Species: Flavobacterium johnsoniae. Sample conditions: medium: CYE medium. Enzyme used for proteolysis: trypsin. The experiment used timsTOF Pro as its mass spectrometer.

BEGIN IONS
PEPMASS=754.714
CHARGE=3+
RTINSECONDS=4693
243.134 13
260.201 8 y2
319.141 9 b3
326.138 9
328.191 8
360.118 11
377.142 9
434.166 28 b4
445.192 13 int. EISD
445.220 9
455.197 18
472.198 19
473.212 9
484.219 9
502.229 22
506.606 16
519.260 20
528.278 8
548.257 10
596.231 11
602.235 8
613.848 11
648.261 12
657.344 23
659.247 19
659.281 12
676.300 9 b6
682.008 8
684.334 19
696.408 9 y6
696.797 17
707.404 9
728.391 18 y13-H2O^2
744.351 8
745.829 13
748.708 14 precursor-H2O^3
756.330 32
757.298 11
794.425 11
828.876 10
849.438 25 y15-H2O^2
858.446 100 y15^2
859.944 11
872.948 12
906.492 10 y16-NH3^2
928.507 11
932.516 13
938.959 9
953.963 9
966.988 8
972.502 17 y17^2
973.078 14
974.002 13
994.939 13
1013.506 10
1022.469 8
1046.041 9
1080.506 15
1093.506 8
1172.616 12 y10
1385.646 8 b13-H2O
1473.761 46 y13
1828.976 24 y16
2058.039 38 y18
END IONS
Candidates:
#1 GFNDIEISDVIEAYHEVAIK - 90%
Mods: none; Chemical formula: C102H156N24O34; Monoisotopic mass: 2261.1216 Da; Intensity explained: 40%; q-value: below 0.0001; Measured neutral mass: 2261.120 Da; Stretches of unproven order: G1-F2, S8-V10, I11-Y14, H15-A18, I19-K20